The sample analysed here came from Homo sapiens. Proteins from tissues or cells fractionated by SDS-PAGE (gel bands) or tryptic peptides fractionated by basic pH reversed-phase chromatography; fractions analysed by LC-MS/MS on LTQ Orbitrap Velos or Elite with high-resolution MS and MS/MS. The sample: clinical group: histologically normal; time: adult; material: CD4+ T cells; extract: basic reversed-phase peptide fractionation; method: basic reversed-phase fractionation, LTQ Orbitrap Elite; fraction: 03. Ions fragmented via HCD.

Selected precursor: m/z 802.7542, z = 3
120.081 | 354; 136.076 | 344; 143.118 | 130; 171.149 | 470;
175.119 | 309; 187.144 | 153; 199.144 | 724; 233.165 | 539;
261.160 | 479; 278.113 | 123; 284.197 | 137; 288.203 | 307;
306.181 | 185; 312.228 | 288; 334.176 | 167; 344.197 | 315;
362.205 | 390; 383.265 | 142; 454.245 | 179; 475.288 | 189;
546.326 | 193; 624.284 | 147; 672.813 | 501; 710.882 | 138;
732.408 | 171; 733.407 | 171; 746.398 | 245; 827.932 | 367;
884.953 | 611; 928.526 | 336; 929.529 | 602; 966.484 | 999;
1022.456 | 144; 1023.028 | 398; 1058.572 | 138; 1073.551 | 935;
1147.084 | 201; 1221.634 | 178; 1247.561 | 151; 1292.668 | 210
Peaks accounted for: 120.081 = F immonium, 136.076 = Y immonium, 175.119 = y1, 233.165 = a2, 261.160 = b2, 278.113 = internal YN, 288.203 = y2, 344.197 = b3-H2O, 362.205 = b3, 475.288 = b4, 710.882 = y11²⁺, 746.398 = y12²⁺, 827.932 = y13²⁺, 884.953 = y14²⁺, 966.484 = y15²⁺, 1023.028 = y16²⁺, 1147.084 = y18²⁺
Sequence: IFTLYNYASNQREEYLLLR [0.99]
Matched intensity: 49% | Bonds covered: 10 of 18 | Protein: Ras GTPase-activating-like protein IQGAP1 (IQGAP1, P46940) | Location: 1006-1024 | Observed mass: 2405.241 Da